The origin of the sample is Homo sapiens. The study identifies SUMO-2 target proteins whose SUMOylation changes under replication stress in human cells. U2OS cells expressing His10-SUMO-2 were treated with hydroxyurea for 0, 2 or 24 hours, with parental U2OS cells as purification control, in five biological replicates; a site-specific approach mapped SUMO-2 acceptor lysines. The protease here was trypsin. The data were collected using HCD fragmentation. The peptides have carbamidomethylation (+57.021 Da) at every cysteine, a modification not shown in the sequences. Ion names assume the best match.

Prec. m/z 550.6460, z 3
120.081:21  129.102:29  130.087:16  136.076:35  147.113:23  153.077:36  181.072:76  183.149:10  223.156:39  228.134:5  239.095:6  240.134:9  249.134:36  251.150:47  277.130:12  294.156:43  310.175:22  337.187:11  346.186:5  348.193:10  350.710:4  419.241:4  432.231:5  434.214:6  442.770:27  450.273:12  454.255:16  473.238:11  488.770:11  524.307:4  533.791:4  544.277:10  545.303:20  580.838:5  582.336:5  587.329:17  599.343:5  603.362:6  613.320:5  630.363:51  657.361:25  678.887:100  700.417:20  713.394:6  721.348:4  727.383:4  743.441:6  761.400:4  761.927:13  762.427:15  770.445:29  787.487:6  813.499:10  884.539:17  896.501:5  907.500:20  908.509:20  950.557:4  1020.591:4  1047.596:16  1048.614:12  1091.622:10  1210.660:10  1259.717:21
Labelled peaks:
147.11 y1
310.18 y2
473.24 y3
544.28 y4
657.36 y5
770.45 y6
907.50 y7
454.26 y7 2+
1020.59 y8
1091.62 y9
1259.72 y11
630.36 y11 2+
678.89 y12 2+
181.07 b1
294.16 b2
129.10 y1-H2O
130.09 y1-NH3
153.08 a1
223.16 internal LH-CO
240.13 internal PAA
251.15 internal LH
337.19 internal PPAA
348.19 internal IAY
450.27 internal PPAAL
587.33 internal PPAALH
603.36 internal PAALHL
136.08 Y immonium
908.51 y7 iso1
Match: [+43.0058]-HLPPAALHLIAYYK
Estimated confidence: 0.99
Lower-ranked matches: n/a
Mods: carbamylation on the N-terminus
Monoisotopic mass: 1648.9089 Da
Matched intensity: 68%
Bond coverage: 12 of 13
From protein: Tyrosine-protein kinase BAZ1B (BAZ1B, Q9UIG0)
Organism: Homo sapiens